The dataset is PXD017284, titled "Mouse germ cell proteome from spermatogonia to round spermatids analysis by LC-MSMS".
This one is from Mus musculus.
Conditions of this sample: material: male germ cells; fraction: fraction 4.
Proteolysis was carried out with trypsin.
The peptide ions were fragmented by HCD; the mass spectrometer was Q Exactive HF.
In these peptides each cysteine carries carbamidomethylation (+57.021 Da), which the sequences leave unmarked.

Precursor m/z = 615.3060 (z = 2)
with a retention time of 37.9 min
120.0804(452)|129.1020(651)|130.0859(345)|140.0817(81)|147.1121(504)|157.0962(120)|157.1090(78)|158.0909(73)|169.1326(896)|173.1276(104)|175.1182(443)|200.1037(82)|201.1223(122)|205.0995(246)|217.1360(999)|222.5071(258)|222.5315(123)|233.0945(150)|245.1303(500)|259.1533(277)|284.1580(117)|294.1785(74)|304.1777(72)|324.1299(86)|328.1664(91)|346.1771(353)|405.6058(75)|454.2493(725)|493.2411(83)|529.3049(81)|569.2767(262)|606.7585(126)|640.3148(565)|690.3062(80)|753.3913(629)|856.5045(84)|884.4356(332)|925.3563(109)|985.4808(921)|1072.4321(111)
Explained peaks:
157.1090 → y1-H2O
158.0909 → y1-NH3
175.1182 → y1
205.0995 → internal MT-CO
217.1360 → a2
233.0945 → internal MT
245.1303 → b2
324.1299 → internal ADH
328.1664 → b3-H2O
346.1771 → b3
454.2493 → y4
493.2411 → y9 2+
569.2767 → y5
640.3148 → y6
753.3913 → y7
884.4356 → y8
985.4808 → y9
Proposed sequence: IMTMLADHAAR, 99%
Modifications: none; Chemical formula: C51H88N16O15S2; Theoretical neutral mass: 1228.6056 Da; Matched intensity: 57%; Bond coverage: 7 of 10; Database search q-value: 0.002; Protein: Exportin-1 (Xpo1, Q6P5F9); Residues: 4-14; Protein's organism: Mus musculus; Measured neutral mass: 1228.597 Da; Stretches of unproven order: I1-M2, H8-A10